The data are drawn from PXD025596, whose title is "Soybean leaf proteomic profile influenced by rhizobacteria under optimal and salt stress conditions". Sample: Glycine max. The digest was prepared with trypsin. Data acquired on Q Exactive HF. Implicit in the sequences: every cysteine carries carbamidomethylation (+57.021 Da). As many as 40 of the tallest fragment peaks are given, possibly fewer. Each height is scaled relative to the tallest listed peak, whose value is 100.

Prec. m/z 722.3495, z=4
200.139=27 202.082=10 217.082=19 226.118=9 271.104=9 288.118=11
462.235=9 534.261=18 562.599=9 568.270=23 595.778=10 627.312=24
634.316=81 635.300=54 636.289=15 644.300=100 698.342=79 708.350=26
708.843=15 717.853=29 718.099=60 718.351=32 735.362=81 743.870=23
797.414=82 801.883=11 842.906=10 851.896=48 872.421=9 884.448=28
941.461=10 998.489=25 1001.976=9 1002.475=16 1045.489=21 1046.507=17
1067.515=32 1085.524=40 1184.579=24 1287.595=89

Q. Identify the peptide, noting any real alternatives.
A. KGPQSEAVSGGSVTDAKPSSSGHTGTSVDR
Probability: 99%

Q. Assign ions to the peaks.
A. [(634.316, "y6"), (735.362, "y7"), (872.421, "y8"), (595.778, "y12^2"), (1287.595, "y13"), (644.300, "y13^2"), (708.350, "y14^2"), (743.870, "y15^2"), (851.896, "y17^2"), (568.270, "y17^3"), (1001.976, "y21^2"), (1045.489, "y22^2"), (627.312, "b6"), (698.342, "b7"), (797.414, "b8"), (884.448, "b9"), (941.461, "b10"), (998.489, "b11"), (1085.524, "b12"), (1184.579, "b13"), (635.300, "y13-H2O^2"), (842.906, "y17-H2O^2"), (462.235, "b10-H2O^2"), (1067.515, "b12-H2O"), (534.261, "b12-H2O^2"), (717.853, "prec-H2O^4"), (718.099, "prec-NH3^4"), (200.139, "int AK"), (202.082, "int SGG"), (217.082, "int SE"), (226.118, "int PQ"), (288.118, "int SEA"), (718.351, "prec-NH3^4 isotope"), (1002.475, "y21^2 isotope")]